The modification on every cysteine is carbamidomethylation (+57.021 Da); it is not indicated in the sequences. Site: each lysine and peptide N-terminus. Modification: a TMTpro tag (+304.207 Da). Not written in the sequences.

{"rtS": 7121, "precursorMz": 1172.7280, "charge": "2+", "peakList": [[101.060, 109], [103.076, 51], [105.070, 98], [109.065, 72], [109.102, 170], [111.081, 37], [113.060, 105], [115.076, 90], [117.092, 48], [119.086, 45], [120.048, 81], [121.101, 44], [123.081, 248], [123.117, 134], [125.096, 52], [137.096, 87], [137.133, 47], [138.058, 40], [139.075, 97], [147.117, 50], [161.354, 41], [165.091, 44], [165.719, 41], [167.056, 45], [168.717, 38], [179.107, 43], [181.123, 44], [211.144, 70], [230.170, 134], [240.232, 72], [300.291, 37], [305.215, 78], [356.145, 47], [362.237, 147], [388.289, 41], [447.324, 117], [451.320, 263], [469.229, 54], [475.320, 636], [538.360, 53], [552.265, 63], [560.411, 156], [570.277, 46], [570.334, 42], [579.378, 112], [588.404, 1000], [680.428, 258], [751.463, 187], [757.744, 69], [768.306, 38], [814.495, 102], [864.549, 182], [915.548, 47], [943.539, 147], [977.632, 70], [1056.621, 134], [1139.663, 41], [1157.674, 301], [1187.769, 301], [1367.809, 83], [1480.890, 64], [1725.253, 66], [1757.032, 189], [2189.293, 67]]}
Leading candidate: GLLPEELTPLILATQK
Match confidence: 99%
Molecular formula: C96[13C]14H188N20[15N]4O30 | Explained intensity: 64% | Bond coverage: 13 of 15 | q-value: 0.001 | Order not shown by the fragments: P4-E5, P9-L10
Peaks accounted for: [(451.320, "y1"), (579.378, "y2"), (680.428, "y3"), (751.463, "y4"), (864.549, "y5"), (977.632, "y6"), (1187.769, "y8"), (1757.032, "y13"), (362.237, "b1"), (475.320, "b2"), (588.404, "b3"), (814.495, "b5"), (943.539, "b6"), (1056.621, "b7"), (1157.674, "b8"), (1367.809, "b10"), (1480.890, "b11"), (1139.663, "b8-H2O"), (447.324, "a2"), (560.411, "a3"), (915.548, "a6"), (211.144, "internal LP"), (356.145, "internal PEE"), (469.229, "internal LPEE"), (570.277, "internal PEELT"), (305.215, "whole tag")]

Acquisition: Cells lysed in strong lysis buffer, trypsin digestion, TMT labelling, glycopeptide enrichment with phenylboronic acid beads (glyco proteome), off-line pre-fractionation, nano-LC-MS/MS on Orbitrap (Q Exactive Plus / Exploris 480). Conditions of this sample: organism: Homo sapiens; influenza A virus; strain: A549; material: cells; fraction: F13. Proteolytic enzyme: trypsin. The technique used to fragment the peptides was HCD.